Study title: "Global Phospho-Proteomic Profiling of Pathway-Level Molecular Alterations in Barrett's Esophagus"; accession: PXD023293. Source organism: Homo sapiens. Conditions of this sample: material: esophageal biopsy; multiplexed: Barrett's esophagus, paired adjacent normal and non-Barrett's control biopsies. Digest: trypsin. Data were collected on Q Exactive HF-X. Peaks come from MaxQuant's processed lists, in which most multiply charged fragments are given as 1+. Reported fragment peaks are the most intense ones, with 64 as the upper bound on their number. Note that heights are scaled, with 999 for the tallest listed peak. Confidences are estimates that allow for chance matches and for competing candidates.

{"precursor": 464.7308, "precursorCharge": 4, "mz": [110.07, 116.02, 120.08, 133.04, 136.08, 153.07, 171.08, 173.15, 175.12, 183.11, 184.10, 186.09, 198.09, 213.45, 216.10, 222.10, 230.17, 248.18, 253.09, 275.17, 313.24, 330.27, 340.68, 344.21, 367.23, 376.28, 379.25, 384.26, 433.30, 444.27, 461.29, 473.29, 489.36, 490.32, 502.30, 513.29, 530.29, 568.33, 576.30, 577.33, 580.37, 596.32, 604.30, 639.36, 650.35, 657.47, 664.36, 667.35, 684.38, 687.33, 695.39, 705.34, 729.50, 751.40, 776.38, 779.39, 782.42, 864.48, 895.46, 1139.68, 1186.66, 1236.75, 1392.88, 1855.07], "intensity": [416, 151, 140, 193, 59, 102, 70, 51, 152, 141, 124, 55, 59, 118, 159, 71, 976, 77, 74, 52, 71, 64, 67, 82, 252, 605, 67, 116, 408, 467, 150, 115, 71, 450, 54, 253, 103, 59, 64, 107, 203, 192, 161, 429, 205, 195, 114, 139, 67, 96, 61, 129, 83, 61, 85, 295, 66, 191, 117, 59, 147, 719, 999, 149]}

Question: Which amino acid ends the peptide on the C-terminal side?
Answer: Lysine, symbol K.

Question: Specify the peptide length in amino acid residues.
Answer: 12 residues.

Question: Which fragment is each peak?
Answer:
376.28  y1+
490.32  y2+
650.35  y3+
751.40  y4+
444.27  b2+
604.30  b3+
705.34  b4+
776.38  b5+
473.29  y2-NH3+
687.33  b4-H2O+
576.30  a3+
133.04  imm(C(cam))
230.17  cleaved tag

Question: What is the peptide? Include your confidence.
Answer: [+229.1629]-VDC[+57.0215]TANTNTC[+57.0215]NK[+229.1629]
Confidence in the match: confident

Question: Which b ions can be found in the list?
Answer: b2, b3, b4 and b5.

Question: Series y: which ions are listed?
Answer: y1, y2, y3 and y4.

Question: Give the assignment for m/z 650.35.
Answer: m/z 650.35 is identified as y3+, representing the last 3 residues (CNK), charge 1+.